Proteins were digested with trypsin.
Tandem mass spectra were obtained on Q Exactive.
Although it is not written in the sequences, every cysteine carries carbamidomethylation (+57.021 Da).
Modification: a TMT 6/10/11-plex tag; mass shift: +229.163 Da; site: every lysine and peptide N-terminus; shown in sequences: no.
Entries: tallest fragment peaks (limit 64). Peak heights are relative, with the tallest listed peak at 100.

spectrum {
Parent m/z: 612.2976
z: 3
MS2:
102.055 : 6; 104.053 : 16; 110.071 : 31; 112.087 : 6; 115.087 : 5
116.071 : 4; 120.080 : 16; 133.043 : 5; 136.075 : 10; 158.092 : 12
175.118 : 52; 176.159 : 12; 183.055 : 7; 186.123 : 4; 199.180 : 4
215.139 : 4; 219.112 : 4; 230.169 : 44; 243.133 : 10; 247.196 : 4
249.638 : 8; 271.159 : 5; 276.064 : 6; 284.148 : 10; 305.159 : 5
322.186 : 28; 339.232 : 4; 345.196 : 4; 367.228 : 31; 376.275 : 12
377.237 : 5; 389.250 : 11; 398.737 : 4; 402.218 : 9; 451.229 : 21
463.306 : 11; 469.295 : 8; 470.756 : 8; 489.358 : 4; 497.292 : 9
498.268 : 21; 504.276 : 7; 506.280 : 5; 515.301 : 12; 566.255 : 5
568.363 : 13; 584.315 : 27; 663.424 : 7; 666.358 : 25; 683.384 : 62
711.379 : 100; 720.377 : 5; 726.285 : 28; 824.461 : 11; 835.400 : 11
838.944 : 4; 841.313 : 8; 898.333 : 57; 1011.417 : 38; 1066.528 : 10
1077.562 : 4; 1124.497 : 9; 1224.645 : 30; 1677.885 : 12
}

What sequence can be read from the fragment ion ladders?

Precursor m/z = 612.2976, charge = 3+, neutral mass = 1833.871 Da.

Starting from water plus a proton (19.018), the y series reads from the C-terminus:
y1 175.118: +156.100 = R
y2 322.186: +147.068 = F
y3 451.229: +129.043 = E
y4 566.255: +115.026 = D
y5 726.285: +160.030 = C(+57.02)
y6 841.313: +115.028 = D
y7 898.333: +57.020 = G
y8 1011.417: +113.084 = L/I
y9 1124.497: +113.080 = L/I
The gap from the last y ion to the whole peptide (MH+) is 710.38, which corresponds to a gap, left open

b series, N-terminal end first, starting from the mass of a proton (1.007):
b1 367.228: +366.221 = H with the terminal +229.16
b2 498.268: +131.040 = M
b4 711.379: +213.111 = perhaps G + R, or N + V (order unknown)
b5 824.461: +113.082 = L/I

Result: HM[213.111 Da]LLGDCDEFR, incomplete where a mass is shown. Any L could be I.

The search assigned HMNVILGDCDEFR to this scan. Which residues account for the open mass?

213.111: NV, 213.111 by calculation
Whole peptide: calculated 1833.870 Da, measured 1833.871.

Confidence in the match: very high, 99%
Assignments:
711.379: b4
683.384: a4
898.333: y7
175.118: y1
230.169: cleaved tag
1011.417: y8
367.228: b1
110.071: H immonium
322.186: y2
726.285: y5
584.315: a3
498.268: b2
451.229: y3
120.080: F immonium
104.053: M immonium
158.092: y1-NH3
824.461: b5
1124.497: y9
249.638: b2^2
841.313: y6
276.064: int. DC
112.087: R-NH3 immonium
102.055: E immonium
133.043: C(cam) immonium
566.255: y4
305.159: y2-NH3
339.232: a1